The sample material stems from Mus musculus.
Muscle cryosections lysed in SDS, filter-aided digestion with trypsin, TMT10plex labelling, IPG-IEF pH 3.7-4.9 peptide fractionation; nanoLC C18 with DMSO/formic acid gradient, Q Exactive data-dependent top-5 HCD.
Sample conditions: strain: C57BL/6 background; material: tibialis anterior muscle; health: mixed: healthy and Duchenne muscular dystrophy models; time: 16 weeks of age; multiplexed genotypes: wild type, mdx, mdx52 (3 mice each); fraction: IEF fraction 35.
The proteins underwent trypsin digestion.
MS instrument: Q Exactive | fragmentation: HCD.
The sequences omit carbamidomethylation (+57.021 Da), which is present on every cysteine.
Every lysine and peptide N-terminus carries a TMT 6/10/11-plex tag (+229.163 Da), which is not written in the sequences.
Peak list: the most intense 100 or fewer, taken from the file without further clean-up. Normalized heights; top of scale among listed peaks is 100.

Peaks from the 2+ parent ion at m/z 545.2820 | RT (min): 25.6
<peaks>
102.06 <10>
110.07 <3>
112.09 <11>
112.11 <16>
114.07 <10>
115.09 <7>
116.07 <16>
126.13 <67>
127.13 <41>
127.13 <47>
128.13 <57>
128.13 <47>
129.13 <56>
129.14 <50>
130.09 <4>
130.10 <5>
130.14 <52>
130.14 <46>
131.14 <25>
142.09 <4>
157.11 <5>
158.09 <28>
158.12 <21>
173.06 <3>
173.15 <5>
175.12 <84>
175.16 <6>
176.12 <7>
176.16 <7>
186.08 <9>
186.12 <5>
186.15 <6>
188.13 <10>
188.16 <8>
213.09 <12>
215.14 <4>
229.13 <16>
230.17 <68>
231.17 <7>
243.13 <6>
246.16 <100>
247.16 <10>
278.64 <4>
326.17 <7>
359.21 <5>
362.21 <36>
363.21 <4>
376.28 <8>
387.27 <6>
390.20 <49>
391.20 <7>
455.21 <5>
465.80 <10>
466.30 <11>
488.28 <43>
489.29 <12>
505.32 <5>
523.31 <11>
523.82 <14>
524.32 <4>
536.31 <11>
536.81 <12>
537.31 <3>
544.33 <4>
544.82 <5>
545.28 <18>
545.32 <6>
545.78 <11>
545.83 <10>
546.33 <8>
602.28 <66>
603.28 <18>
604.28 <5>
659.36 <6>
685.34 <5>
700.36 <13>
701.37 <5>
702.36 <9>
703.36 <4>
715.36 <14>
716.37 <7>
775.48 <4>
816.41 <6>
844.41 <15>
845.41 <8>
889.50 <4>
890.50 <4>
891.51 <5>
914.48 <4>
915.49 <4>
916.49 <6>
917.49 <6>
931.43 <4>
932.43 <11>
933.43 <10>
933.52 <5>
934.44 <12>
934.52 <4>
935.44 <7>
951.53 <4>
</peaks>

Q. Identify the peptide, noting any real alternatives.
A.
1. CPDLEAR 0.95

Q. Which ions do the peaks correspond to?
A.
102.06: Imm-E
112.09: Imm-R-NH3
126.13: reporter
127.13: reporter
127.13: reporter
128.13: reporter
128.13: reporter
129.13: reporter
129.14: reporter
130.14: reporter
130.14: reporter
131.14: reporter
157.11: y1-H2O
158.09: y1-NH3
175.12: y1
176.12: y1 isotope
213.09: internal PD
215.14: internal LE-CO
229.13: y2-NH3
230.17: whole tag
231.17: whole tag isotope
243.13: internal LE
246.16: y2
247.16: y2 isotope
326.17: internal PDL
362.21: a1
363.21: a1 isotope
390.20: b1
391.20: b1 isotope
455.21: internal PDLE
488.28: y4
489.29: y4 isotope
545.28: prec++
545.78: prec++ isotope
602.28: b3
603.28: b3 isotope
604.28: b3 2nd isotope
700.36: y6
701.37: y6 isotope
715.36: b4
716.37: b4 isotope
816.41: a5
844.41: b5
845.41: b5 isotope

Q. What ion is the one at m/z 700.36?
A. m/z 700.36, ion y6, the last 6 residues (PDLEAR), charge 1+.

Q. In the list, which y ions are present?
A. y1, y2, y4 and y6.

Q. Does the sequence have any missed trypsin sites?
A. Count: 0.

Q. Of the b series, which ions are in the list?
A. b1, b3, b4 and b5.